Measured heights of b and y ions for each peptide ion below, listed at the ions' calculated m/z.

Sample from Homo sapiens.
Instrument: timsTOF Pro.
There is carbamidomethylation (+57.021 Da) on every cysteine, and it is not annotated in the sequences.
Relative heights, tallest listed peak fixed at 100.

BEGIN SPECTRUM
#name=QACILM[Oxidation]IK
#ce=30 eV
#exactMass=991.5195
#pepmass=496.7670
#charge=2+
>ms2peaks
260.197 61 y2
360.134 57 b3
407.232 86 y3
520.316 100 y4
586.302 38 b5
633.400 30 y5
793.431 27 y6
864.468 45 y7
END SPECTRUM

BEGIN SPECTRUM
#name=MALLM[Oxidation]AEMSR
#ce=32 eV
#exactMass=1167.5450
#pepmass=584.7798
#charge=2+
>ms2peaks
316.169 27 b3
429.253 36 b4
522.234 42 y4
593.271 60 y5
740.307 100 y6
853.391 34 y7
966.475 72 y8
1037.512 23 y9
END SPECTRUM

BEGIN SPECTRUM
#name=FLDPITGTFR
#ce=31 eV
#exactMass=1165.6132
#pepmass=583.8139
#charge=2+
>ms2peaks
376.187 100 b3
480.257 41 y4
581.304 78 y5
694.388 53 y6
791.441 55 y7
906.468 53 y8
END SPECTRUM

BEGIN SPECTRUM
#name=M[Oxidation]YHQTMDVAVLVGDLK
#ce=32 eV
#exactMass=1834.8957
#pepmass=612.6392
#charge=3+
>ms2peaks
260.197 75 y2
432.245 24 y4
448.165 43 b3
462.173 100 b7 2+
531.314 52 y5
547.226 68 b9 2+
576.224 45 b4
644.398 37 y6
677.271 27 b5
743.466 32 y7
808.312 40 b6
814.503 48 y8
923.339 41 b7
1022.407 53 b8
1028.599 11 y10
1093.444 10 b9
END SPECTRUM

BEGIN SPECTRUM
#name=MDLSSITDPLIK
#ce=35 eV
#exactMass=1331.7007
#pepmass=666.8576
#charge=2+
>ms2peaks
247.075 57 b2
360.159 52 b3
447.191 36 b4
470.334 54 y4
534.223 24 b5
686.408 78 y6
799.492 48 y7
886.524 41 y8
973.556 100 y9
1086.641 30 y10
1201.667 34 y11
END SPECTRUM

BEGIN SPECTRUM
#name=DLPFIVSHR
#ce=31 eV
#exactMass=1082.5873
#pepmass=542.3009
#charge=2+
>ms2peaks
229.118 50 b2
312.178 62 y2
326.171 35 b3
399.210 33 y3
498.278 64 y4
586.324 37 b5
611.362 100 y5
758.431 89 y6
855.484 40 y7
END SPECTRUM

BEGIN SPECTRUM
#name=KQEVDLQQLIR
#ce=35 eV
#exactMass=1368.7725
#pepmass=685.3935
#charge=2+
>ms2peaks
257.161 53 b2
288.203 100 y2
386.203 46 b3
401.287 52 y3
485.272 46 b4
529.346 37 y4
600.299 75 b5
657.404 62 y5
770.488 69 y6
885.515 65 y7
984.584 15 y8
1113.626 45 y9
1241.685 46 y10
END SPECTRUM

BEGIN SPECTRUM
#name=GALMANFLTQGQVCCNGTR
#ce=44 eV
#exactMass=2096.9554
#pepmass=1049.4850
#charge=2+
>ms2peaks
373.190 79 b4
444.228 16 b5
607.262 82 y5
705.339 78 b7
767.292 75 y6
866.361 58 y7
919.471 76 b9
994.419 65 y8
1047.529 43 b10
1051.441 75 y9
1179.499 100 y10
1232.609 63 b12
1280.547 56 y11
1393.631 38 y12
1540.699 97 y13
END SPECTRUM